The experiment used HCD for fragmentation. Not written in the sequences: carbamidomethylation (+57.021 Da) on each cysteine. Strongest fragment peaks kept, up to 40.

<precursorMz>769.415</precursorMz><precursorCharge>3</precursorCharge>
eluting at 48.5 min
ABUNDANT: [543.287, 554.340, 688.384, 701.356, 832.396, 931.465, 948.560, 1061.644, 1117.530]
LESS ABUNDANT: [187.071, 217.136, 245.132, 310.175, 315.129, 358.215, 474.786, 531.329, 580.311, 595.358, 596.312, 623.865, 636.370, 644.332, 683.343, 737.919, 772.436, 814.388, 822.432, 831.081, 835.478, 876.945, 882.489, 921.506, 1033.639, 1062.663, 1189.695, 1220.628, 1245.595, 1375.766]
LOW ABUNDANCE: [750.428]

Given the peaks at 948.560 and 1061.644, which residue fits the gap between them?
The gap is 113.084, which matches leucine or isoleucine (L/I), residue mass 113.084.

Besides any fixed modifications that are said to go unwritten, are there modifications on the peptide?
No modification to report.

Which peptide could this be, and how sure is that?
LGNLRPPSLLQGEVMGTPSSPR 0.99

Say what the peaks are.
187.07 → int GE
315.13 → int QGE
474.79 → b9++
531.33 → b10++
543.29 → y5
554.34 → b5
595.36 → b11++
623.87 → b12++
636.37 → int PPSLLQ
644.33 → y6
683.34 → y7-H2O
688.38 → b13++
701.36 → y7
737.92 → b14++
814.39 → y8-H2O
832.40 → y8
835.48 → b8
876.95 → y17++
931.47 → y9
948.56 → b9
1061.64 → b10
1117.53 → y11
1189.70 → b11
1245.60 → y12
1375.77 → b13